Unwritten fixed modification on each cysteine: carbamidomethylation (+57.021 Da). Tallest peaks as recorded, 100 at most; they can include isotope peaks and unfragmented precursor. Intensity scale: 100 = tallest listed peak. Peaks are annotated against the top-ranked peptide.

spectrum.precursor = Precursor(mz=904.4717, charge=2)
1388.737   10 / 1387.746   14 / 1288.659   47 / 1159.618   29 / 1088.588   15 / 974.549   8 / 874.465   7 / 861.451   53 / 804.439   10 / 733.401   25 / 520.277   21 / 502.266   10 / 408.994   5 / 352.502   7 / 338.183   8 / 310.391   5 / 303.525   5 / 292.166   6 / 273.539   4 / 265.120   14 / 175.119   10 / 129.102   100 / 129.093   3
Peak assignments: 175.119 (y1 +R), 338.183 (y2 +Y), 733.401 (y6), 804.439 (y7 +A), 861.451 (y8 +G), 974.549 (y9 +I), 1088.588 (y10 +N), 1159.618 (y11 +A), 1288.659 (y12 +E), 1387.746 (y13 +V), 520.277 (b4), 502.266 (b4-H2O), 265.120 (a2), 292.166 (internal YK)
Proposed sequence: EYKVEANIGAPQVAYR 0.99
Modified residues: none
Formula: C81H126N22O25
Calculated monoisotopic mass: 1806.9264 Da
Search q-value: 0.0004
From protein: Elongation factor G (fusA, Q31PV4)
Location: 468-483
Measured neutral mass: 1806.929 Da
Order not fixed by the main ion series: E1-K3, P11-A14

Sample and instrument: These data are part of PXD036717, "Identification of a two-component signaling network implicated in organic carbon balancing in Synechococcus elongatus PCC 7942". The sample originates from Synechococcus elongatus PCC 7942 = FACHB-805. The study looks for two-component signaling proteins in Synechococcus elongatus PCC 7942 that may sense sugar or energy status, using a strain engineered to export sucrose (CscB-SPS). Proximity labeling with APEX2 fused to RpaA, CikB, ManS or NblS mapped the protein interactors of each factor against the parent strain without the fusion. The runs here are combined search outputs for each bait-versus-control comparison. Sample conditions: strain: PCC 7942; material: cells; genotype: sucrose export strain (CscB-SPS); extract: streptavidin-enriched biotinylated proteins; comparison: ManS-APEX2 bait versus parent strain without fusion. Proteins were subjected to digestion with trypsin. Run on Q Exactive. Where isotope peaks gave a fragment's charge, it was converted to its singly charged m/z.